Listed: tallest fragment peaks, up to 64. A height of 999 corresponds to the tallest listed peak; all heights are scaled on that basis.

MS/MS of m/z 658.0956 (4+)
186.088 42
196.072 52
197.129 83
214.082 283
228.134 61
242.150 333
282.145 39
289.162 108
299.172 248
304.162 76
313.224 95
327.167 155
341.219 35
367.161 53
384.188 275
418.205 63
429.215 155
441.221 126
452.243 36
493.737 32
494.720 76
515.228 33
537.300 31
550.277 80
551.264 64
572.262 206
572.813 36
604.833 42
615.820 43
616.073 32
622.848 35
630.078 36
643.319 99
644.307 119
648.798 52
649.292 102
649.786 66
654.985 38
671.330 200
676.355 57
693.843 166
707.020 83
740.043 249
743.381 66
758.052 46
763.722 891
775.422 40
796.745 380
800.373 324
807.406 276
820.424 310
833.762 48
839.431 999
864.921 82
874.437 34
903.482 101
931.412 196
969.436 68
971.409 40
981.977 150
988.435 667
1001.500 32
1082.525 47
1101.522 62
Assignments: y3 +GGR 289.162 | y4 +E 418.205 | y6 +PE 644.307 | y8++ +GR 429.215 | y9++ +E 493.737 | y10++ +L 550.277 | y11++ +W 643.319 | y12++ +T 693.843 | y13++ +V 743.381 | y15++ +GA 807.406 | y16++ +D 864.921 | y18++ +PH 981.977 | y18+++ 654.985 | y19+++ +R 707.020 | y20+++ +V 740.043 | y21+++ +A 763.722 | y22+++ +V 796.745 | y23+++ +A 820.424 | y24+++ +G 839.431 | b3 +LGA 242.150 | b4 +V 341.219 | b11++ 537.300 | b12++ +A 572.813 | y9-NH3 969.436 | y10-NH3 1082.525 | a4 313.224 | internal-GAV 228.134 | internal-GAVA 299.172
Putative peptide: LGAVAVRPHDGAVTWLEGRPEEGGR
Estimated confidence: confident
Mods: none
Matched intensity: 58%
Cleavages seen: 19 of 24
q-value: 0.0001
Species: Chlamydomonas reinhardtii
Observed mass: 2628.353 Da

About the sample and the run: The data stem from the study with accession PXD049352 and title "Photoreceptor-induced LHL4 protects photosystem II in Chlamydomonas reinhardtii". Source organism: Chlamydomonas reinhardtii. The peptides come from proteins digested with trypsin. Instrument for these spectra: Orbitrap Exploris 480.